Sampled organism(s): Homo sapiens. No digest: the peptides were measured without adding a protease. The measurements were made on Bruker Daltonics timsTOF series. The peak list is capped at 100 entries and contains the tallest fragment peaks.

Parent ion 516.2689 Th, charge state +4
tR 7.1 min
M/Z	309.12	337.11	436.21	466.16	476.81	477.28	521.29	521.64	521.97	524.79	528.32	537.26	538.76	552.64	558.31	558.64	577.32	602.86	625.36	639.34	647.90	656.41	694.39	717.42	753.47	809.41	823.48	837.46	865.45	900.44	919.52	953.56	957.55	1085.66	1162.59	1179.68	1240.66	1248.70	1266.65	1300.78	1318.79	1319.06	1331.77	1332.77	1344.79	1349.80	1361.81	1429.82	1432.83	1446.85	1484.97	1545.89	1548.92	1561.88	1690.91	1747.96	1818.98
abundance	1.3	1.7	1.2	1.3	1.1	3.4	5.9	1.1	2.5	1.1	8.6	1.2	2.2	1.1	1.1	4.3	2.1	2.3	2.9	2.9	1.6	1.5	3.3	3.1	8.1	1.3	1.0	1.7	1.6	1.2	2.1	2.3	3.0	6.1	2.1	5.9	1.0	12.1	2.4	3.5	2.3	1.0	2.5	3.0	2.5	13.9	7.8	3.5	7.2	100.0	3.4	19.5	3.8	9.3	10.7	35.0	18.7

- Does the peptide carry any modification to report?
  Modifications to report: none.

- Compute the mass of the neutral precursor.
  Subtract 1.00728 from the m/z and multiply the result by 4: 2061.046 Da.

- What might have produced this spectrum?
  ENAGEDPGLARQAPKPRKQ 0.99

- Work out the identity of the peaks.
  [(521.29, "y14 3+"), (521.64, "y14 3+ isotope"), (528.32, "y4"), (639.34, "b18 3+"), (656.41, "y5"), (753.47, "y6"), (837.46, "y15-NH3 2+"), (865.45, "y16-H2O 2+"), (1179.68, "y10"), (1332.77, "y12-NH3"), (1349.80, "y12"), (1429.82, "y13-NH3"), (1446.85, "y13"), (1561.88, "y14"), (1690.91, "y15"), (1747.96, "y16"), (1818.98, "y17")]

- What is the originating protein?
  Dermcidin (DCD, P81605), residues 43 to 61.